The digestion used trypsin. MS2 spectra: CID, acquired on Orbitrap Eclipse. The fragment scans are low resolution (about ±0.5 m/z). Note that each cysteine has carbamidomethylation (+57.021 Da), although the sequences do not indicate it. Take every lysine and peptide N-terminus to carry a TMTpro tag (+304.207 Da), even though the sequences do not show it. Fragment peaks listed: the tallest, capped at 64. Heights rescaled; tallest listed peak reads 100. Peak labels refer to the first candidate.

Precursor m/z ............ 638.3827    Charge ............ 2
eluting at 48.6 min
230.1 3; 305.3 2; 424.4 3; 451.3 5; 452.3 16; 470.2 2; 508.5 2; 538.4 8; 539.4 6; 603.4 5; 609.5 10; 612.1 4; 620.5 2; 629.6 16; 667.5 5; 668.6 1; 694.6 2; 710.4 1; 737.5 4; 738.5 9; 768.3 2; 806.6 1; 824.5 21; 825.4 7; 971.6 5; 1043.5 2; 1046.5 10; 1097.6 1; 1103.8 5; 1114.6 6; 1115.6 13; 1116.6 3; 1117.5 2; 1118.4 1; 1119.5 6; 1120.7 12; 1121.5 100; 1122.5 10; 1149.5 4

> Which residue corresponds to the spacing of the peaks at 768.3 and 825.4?
Spacing 57.1 -> glycine (G), residue mass 57.0.

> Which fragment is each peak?
451.3 [y1 +K] | 508.5 [y2 +G] | 737.5 [y5 +TAG] | 824.5 [y6 +S] | 452.3 [b1 +F] | 768.3 [b5] | 825.4 [b6 +G] | 424.4 [a1] | 629.6 [p-H2O^2+]

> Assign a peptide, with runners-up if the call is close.
FSTAGGK
Estimated confidence: high, 95%
Close rivals: n/a

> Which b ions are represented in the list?
b1, b5 and b6.